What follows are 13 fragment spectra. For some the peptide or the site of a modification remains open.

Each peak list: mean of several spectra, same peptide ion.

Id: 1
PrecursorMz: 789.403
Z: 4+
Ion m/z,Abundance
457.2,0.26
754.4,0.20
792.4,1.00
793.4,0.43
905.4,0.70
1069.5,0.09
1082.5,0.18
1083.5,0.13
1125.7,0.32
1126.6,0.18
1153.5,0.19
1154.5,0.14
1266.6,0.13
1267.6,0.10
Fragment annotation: 457.2 y3 +FYK; 754.4 y6 +SPI; 1082.5 y9 +C[Carbamidomethyl]PA; 1153.5 y10 +A; 1266.6 y11 +L; 1125.7 y19^2; 792.4 b7; 905.4 b8 +L; 793.4 b7 13C; 1083.5 y9 13C; 1154.5 y10 13C; 1267.6 y11 13C
Proposed peptide: HDVTEPLLVEVDQIYHLAC[Carbamidomethyl]PASPIFYK
Match confidence: strong, 90%
Mods: carbamidomethylation on C19 | Calculated monoisotopic mass: 3153.5845 Da

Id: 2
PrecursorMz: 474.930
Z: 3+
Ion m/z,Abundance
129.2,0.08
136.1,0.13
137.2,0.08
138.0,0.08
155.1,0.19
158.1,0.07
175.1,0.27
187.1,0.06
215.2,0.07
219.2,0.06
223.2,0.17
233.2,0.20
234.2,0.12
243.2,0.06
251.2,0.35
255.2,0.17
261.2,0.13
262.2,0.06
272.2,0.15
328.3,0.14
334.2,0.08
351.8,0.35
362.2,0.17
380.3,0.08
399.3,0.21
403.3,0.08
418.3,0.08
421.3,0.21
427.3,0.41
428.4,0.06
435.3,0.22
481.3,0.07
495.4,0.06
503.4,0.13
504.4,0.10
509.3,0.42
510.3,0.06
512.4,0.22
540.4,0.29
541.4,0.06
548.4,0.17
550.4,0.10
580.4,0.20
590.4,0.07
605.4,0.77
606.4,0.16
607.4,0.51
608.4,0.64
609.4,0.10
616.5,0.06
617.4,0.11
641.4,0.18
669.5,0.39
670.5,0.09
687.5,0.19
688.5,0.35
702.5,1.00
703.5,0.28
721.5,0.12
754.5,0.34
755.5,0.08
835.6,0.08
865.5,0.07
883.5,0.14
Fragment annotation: 175.1 y1 +R; 272.2 y2 +P; 435.3 y3 +Y; 548.4 y4 +I; 605.4 y5 +G; 702.5 y6 +P; 351.8 y6^2; 251.2 b2 +HL; 380.3 b3 +E; 509.3 b4 +E; 608.4 b5 +V; 721.5 b6 +L; 158.1 y1-NH3; 418.3 y3-NH3; 233.2 b2-H2O; 362.2 b3-H2O; 590.4 b5-H2O; 223.2 a2; 481.3 a4; 580.4 a5; 255.2 b4^2 or y2-NH3; 136.1 immonium Y; 510.3 b4 13C; 606.4 y5 13C; 609.4 b5 13C
Proposed peptide: HLEEVLPGIYPR
Match confidence: very strong, 99%
Mods: none | Calculated monoisotopic mass: 1421.7667 Da

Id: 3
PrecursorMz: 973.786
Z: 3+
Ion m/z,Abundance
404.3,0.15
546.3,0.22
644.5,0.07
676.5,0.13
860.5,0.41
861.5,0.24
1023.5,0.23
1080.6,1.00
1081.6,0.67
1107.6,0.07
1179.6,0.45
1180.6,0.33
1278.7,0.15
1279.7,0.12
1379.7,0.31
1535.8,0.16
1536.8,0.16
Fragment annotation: 404.3 y4; 546.3 y6 +AA; 860.5 y9 +GQE; 1023.5 y10 +Y; 1080.6 y11 +G; 1179.6 y12 +V; 1278.7 y13 +V; 1379.7 y14 +T; 1535.8 y16 +GV; 861.5 y9 13C; 1081.6 y11 13C; 1180.6 y12 13C; 1279.7 y13 13C; 1536.8 y16 13C
Proposed peptide: GVYNGPC[Carbamidomethyl]GTNLNHGVTVVGYGQEAAGGDR
Match confidence: strong, 90%
Mods: carbamidomethylation on C7 | Calculated monoisotopic mass: 2918.3366 Da

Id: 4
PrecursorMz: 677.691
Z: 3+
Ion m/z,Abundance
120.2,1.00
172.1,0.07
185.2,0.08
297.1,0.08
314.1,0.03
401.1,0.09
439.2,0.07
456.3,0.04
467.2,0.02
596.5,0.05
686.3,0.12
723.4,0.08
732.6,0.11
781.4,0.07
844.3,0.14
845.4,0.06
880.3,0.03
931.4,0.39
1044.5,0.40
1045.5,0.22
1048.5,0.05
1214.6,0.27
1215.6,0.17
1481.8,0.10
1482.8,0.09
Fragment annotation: 686.3 y6; 844.3 y8 +AS; 931.4 y9 +S; 1044.5 y10 +L; 1214.6 y12 +GI; 1481.8 y15 +PGL; 732.6 y15-H2O^2; 314.1 b3-H2O; 401.1 b4-H2O; 120.2 immonium F; 845.4 y8 13C; 1045.5 y10 13C; 1215.6 y12 13C
Proposed peptide: FLASMPGLGILSASHDSTVK
Match confidence: strong, 90%
Mods: none | Calculated monoisotopic mass: 2030.0507 Da

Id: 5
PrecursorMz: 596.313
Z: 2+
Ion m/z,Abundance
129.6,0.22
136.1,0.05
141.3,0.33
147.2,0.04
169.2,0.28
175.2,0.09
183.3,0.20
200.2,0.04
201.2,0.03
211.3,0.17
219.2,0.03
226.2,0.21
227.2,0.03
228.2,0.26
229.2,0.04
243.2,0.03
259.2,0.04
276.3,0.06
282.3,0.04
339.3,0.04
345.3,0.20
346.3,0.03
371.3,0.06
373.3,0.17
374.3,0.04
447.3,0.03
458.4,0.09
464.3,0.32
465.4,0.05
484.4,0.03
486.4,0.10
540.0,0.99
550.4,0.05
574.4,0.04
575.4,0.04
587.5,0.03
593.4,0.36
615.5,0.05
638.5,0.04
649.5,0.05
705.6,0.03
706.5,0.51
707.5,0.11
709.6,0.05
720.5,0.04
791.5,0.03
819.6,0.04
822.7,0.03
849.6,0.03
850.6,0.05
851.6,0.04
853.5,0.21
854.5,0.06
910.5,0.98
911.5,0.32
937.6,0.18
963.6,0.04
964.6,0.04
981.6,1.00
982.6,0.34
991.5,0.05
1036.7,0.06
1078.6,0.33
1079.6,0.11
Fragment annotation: 175.2 y1 +R; 276.3 y2 +T; 464.3 y4 +GM; 593.4 y5 +E; 706.5 y6 +L; 853.5 y7 +F; 910.5 y8 +G; 981.6 y9 +A; 1078.6 y10 +P; 540.0 y10^2; 211.3 b2 +IP; 282.3 b3 +A; 339.3 b4 +G; 486.4 b5 +F; 259.2 y2-NH3; 963.6 y9-H2O; 964.6 y9-NH3; 183.3 a2; 458.4 a5; 587.5 parent-H2O^2; 465.4 y4 13C; 707.5 y6 13C; 854.5 y7 13C; 911.5 y8 13C; 982.6 y9 13C; 1079.6 y10 13C
Proposed peptide: IPAGFLEGMTR
Match confidence: very strong, 99%
Mods: none | Calculated monoisotopic mass: 1190.6118 Da

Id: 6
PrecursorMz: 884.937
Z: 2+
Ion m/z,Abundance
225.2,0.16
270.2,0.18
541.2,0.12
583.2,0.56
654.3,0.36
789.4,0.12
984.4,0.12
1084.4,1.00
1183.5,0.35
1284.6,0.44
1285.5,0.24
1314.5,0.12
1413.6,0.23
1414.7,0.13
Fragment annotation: 583.2 y4; 654.3 y5 +A; 1084.4 y9; 1183.5 y10 +V; 1284.6 y11 +T; 1413.6 y12 +E; 225.2 b2-H2O; 1285.5 y11 13C; 1414.7 y12 13C
Proposed peptide: IELETVTELSAFC[Carbamidomethyl]EK
Match confidence: strong, 90%
Mods: carbamidomethylation on C13 | Calculated monoisotopic mass: 1767.8601 Da

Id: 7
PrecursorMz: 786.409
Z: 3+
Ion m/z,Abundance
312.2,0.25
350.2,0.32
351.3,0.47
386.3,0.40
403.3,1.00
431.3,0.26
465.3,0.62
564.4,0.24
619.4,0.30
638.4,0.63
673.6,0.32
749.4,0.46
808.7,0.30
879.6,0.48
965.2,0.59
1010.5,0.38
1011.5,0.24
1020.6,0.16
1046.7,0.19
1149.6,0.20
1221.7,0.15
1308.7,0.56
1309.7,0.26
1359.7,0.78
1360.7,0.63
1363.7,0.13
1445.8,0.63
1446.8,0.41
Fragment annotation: 351.3 y3 +FGK; 465.3 y4 +N; 564.4 y5 +V; 1221.7 y11; 1308.7 y12 +S; 1445.8 y13 +H; 808.7 y15^2 +AV; 431.3 b4; 403.3 a4; 1309.7 y12 13C; 1446.8 y13 13C
Proposed peptide: GPLYPTIAVHSQGEELTVNFGK
Match confidence: strong, 90%
Mods: none | Calculated monoisotopic mass: 2356.2063 Da

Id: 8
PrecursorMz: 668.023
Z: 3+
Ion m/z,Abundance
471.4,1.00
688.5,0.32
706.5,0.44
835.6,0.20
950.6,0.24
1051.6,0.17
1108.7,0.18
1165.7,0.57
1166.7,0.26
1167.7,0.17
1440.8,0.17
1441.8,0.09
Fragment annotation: 471.4 y4; 835.6 y7 +INH; 950.6 y8 +D; 1051.6 y9 +T; 1108.7 y10 +G; 1165.7 y11 +G; 1440.8 y14 +GSM; 706.5 b7; 688.5 b7-H2O; 1166.7 y11 13C; 1441.8 y14 13C
Proposed peptide: HIVLVGSMGGTDINHPLNK
Match confidence: strong, 90%
Mods: none | Calculated monoisotopic mass: 2001.0466 Da

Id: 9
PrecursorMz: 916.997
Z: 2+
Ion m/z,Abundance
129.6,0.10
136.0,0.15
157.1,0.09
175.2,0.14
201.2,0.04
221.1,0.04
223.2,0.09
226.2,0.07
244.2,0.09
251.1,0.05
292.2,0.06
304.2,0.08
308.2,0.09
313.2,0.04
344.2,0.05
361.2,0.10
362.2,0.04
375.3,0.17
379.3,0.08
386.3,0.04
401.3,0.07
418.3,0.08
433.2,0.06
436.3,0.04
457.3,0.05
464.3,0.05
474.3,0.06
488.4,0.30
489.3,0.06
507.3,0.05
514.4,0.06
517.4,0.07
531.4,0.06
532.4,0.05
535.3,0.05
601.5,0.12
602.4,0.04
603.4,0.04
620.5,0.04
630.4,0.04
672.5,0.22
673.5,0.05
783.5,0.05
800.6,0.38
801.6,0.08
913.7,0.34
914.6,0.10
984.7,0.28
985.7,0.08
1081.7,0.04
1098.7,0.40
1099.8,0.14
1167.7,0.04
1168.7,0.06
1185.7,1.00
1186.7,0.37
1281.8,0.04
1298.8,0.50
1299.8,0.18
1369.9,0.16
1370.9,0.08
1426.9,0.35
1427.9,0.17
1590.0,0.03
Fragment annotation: 175.2 y1 +R; 304.2 y2 +E; 375.3 y3 +A; 488.4 y4 +L; 601.5 y5 +I; 672.5 y6 +A; 800.6 y7 +Q; 913.7 y8 +I; 984.7 y9 +A; 1098.7 y10 +N; 1185.7 y11 +S; 1298.8 y12 +L; 1369.9 y13 +A; 1426.9 y14 +G; 1590.0 y15 +Y; 157.1 b2 +GV; 244.2 b3 +S; 464.3 b5 +YG; 535.3 b6 +A; 783.5 y7-NH3; 1081.7 y10-NH3; 1167.7 y11-H2O; 1168.7 y11-NH3; 1281.8 y12-NH3; 226.2 b3-H2O; 517.4 b6-H2O; 630.4 b7-H2O; 379.3 a4; 436.3 a5; 507.3 a6; 620.5 a7; 136.0 immonium Y; 489.3 y4 13C; 602.4 y5 13C; 673.5 y6 13C; 801.6 y7 13C; 914.6 y8 13C; 985.7 y9 13C; 1099.8 y10 13C; 1186.7 y11 13C; 1299.8 y12 13C; 1370.9 y13 13C; 1427.9 y14 13C
Proposed peptide: GVSYGALSNAIQAILAER
Match confidence: very strong, 99%
Mods: none | Calculated monoisotopic mass: 1831.9792 Da

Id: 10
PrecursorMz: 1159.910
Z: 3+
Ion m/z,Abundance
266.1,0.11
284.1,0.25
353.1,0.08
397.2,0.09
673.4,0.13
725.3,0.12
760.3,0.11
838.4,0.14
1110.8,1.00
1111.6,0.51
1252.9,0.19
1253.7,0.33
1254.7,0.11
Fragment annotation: 725.3 y6; 838.4 y7 +L; 1110.8 y19^2; 1253.7 y22^2 +DGI; 397.2 b4; 760.3 b7 +SYL
Proposed peptide: ISPVSYLLVDGIPHEDHMN[Deamidated]HTALVLTC[Carbamidomethyl]TSTR
Match confidence: weak, 60%

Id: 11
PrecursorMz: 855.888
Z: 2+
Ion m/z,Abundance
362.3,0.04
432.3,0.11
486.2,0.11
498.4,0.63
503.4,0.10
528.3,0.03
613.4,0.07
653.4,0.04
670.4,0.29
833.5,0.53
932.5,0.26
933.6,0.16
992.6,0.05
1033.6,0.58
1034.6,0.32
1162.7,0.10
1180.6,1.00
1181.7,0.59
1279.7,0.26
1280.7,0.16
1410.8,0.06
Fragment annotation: 498.4 y3 +HWR; 613.4 y4 +D; 670.4 y5 +G; 833.5 y6 +Y; 932.5 y7 +V; 1033.6 y8 +T; 1180.6 y9 +F; 1279.7 y10 +V; 1410.8 y11 +M; 432.3 b4; 653.4 y5-NH3; 1162.7 y9-H2O; 503.4 a5; 933.6 y7 13C; 1034.6 y8 13C; 1181.7 y9 13C; 1280.7 y10 13C
Proposed peptide: GQDMVFTVYGDHWR
Match confidence: very strong, 99%
Mods: none | Calculated monoisotopic mass: 1709.7620 Da

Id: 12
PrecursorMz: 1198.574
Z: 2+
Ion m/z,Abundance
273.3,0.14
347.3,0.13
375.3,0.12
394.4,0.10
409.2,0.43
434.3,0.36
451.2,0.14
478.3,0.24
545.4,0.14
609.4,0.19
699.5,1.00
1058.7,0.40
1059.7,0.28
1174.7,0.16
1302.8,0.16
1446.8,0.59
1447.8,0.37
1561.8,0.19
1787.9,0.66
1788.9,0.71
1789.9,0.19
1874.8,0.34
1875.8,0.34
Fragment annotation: 347.3 y3 +SIK; 434.3 y4 +S; 699.5 y6 +HQ; 1058.7 y9 +LFV; 1302.8 y11 +ED; 1446.8 y13 +GS; 1561.8 y14 +D; 1787.9 y16 +PE; 1874.8 y17 +S; 409.2 b4; 609.4 b6 +IS; 545.4 y5-NH3; 1059.7 y9 13C; 1447.8 y13 13C; 1788.9 y16 13C; 1875.8 y17 13C
Proposed peptide: GFGFISPEDGSEDLFVHQSSIK
Match confidence: strong, 90%
Mods: none | Calculated monoisotopic mass: 2395.1332 Da

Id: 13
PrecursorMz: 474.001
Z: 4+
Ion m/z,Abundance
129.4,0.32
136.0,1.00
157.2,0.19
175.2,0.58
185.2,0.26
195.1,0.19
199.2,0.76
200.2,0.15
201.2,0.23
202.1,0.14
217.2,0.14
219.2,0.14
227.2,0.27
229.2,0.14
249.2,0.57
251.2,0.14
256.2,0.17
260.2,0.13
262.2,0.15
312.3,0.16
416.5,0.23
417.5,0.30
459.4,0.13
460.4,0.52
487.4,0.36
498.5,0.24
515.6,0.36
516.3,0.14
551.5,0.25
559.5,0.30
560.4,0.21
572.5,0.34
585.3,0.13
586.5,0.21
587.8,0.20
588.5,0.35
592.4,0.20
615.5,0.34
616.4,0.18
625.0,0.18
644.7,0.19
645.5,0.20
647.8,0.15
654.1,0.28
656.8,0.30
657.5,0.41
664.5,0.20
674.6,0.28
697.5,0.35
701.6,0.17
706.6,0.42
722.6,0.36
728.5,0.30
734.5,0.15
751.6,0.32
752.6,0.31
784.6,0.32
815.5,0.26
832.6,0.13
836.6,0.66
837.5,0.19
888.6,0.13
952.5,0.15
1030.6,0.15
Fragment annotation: 175.2 y1 +R; 312.3 y2 +H; 459.4 y3 +M[Oxidation]; 615.5 y5 +GV; 728.5 y6 +L; 815.5 y7 +S; 952.5 y8 +H; 592.4 y10^2 +AC[Carbamidomethyl]; 656.8 y11^2 +E; 706.6 y12^2 +V; 784.6 y14^2 +GV; 227.2 b2 +II; 199.2 a2; 616.4 y5 13C
Proposed peptide: IIVGVVEAC[Carbamidomethyl]HSLGVM[Oxidation]HR
Match confidence: very strong, 99%
Mods: carbamidomethylation on C9 and oxidation on M15 | Calculated monoisotopic mass: 1891.9761 Da

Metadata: Sample origin: Zea mays. Which fragmentation method? HCD. The fragment scans are low resolution (about ±0.5 m/z).